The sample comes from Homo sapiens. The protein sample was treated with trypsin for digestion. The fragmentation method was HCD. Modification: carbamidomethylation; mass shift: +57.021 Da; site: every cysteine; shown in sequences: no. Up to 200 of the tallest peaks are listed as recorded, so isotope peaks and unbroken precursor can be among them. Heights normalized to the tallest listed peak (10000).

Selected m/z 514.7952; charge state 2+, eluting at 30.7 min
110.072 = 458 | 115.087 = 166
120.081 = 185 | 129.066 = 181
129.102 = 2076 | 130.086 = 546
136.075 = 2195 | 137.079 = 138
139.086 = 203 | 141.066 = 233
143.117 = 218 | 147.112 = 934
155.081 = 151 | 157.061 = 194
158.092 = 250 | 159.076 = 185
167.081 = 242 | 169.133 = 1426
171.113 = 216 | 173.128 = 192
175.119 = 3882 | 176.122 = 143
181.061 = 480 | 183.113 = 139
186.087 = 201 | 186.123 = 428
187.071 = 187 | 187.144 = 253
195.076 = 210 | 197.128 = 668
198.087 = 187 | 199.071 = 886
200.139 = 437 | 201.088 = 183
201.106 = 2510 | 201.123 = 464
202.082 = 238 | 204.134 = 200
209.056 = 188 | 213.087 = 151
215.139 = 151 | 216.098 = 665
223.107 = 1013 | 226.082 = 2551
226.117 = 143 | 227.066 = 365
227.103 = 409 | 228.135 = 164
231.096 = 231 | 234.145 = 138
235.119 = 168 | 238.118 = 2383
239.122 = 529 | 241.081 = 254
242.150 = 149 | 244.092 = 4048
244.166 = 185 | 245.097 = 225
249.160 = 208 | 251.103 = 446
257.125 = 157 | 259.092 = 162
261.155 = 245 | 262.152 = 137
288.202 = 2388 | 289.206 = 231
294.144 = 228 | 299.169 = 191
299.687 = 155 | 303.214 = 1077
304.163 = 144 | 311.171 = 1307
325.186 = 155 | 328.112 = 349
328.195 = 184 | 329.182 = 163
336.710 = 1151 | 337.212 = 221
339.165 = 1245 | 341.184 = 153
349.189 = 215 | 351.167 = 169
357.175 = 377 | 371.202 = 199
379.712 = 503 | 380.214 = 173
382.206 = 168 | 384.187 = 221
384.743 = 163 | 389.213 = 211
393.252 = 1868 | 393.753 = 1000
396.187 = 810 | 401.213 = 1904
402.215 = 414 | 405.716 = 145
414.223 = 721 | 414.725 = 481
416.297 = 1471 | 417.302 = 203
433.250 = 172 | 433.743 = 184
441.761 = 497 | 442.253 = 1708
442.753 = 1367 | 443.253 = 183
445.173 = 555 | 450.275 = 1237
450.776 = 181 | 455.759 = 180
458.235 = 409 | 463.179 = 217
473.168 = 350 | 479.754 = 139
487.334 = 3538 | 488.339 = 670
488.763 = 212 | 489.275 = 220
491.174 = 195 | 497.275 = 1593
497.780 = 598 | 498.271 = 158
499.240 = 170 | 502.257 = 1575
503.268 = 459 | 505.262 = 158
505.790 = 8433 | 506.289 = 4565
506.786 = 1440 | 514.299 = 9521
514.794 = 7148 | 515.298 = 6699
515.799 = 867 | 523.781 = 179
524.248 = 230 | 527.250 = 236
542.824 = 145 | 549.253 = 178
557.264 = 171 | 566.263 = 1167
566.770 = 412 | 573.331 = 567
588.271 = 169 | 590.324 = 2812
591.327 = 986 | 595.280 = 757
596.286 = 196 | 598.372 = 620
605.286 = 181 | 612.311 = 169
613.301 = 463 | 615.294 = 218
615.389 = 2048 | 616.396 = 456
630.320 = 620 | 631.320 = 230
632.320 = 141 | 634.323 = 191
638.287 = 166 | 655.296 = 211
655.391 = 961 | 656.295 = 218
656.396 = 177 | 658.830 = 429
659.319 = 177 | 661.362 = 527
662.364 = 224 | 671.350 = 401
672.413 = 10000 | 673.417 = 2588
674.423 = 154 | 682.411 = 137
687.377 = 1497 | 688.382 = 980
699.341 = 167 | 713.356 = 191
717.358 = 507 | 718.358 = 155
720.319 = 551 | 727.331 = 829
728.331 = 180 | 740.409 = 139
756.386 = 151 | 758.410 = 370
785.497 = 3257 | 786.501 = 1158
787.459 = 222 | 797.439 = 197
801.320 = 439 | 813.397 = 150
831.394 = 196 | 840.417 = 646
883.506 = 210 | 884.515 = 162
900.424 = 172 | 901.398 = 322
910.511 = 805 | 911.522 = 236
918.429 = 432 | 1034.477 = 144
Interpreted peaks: 175.119 = y1 | 303.214 = y2 | 416.297 = y3 | 487.334 = y4 | 615.389 = y5 | 672.413 = y6 | 336.710 = y6^2 | 785.497 = y7 | 393.252 = y7^2 | 450.275 = y8^2 | 244.092 = b2 | 357.175 = b3 | 158.092 = y1-17 | 598.372 = y5-17 | 299.687 = y5-17^2 | 655.391 = y6-17 | 328.195 = y6-17^2 | 384.743 = y7-17^2 | 441.761 = y8-17^2 | 226.082 = b2-18 | 227.066 = b2-17 | 339.165 = b3-18 | 396.187 = b4-18 | 524.248 = b5-18 | 595.280 = b6-18 | 216.098 = a2 | 329.182 = a3 | 505.790 = p-18^2 | 514.794 = p^2 | 143.117 = internal LG-28 | 171.113 = internal LG | 186.087 = internal GQ | 200.139 = internal NL-28 | 228.135 = internal NL | 257.125 = internal GQA | 299.169 = internal LGQ | 176.122 = y1+i | 245.097 = b2+i | 337.212 = y6^2+i | 393.753 = y7^2+i | 417.302 = y3+i | 450.776 = y8^2+i | 488.339 = y4+i | 506.289 = p-18^2+i | 515.298 = p^2+i | 515.799 = p^2+2i | 596.286 = b6-18+i | 616.396 = y5+i | 656.396 = y6-17+i | 673.417 = y6+i | 674.423 = y6+2i | 786.501 = y7+i
Plausible peptides:
1. ENLGQALKR | very strong
Chemical formula: C43H77N15O14; Calculated monoisotopic mass: 1027.5774 Da; Source protein: HAUS augmin-like complex subunit 5 (HAUS5, O94927); Position in protein: 565-573; Measured neutral mass: 1027.576 Da